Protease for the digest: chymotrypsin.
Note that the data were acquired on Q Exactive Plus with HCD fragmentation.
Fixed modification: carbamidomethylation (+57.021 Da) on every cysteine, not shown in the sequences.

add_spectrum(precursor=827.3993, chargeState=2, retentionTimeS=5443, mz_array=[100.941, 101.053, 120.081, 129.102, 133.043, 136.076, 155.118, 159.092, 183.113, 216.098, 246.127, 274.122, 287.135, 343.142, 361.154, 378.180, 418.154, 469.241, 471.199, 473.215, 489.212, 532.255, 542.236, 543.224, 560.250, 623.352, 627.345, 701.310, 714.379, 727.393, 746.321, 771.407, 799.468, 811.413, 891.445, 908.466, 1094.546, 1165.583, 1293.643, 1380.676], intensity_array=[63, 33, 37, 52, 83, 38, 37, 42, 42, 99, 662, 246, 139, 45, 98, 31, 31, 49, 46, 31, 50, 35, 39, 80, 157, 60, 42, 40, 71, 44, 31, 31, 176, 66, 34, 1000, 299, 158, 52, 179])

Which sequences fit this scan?
CISQAWPGMARTIY - 0.99

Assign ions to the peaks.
{"y5+": 623.352, "y7+": 811.413, "y8+": 908.466, "y9+": 1094.546, "y10+": 1165.583, "y11+": 1293.643, "y12+": 1380.676, "b2+": 274.122, "b3+": 361.154, "b4+": 489.212, "b5+": 560.250, "y8-NH3+": 891.445, "b3-H2O+": 343.142, "b4-H2O+": 471.199, "b5-H2O+": 542.236, "b5-NH3+": 543.224, "a1+": 133.043, "a2+": 246.127, "a5+": 532.255, "SQ internal": 216.098, "SQA internal": 287.135, "SQAW internal": 473.215, "immonium Y": 136.076, "immonium W": 159.092}

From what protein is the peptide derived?
Acetyl-coenzyme A synthetase 2-like, mitochondrial (ACSS1, Q9NUB1), residues 498 to 511.

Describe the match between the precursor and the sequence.
Computed m/z 827.3974, giving +2.3 ppm error.

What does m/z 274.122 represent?
The annotation at m/z 274.122 is b2+, which stands for the first 2 residues (CI), charge 1+.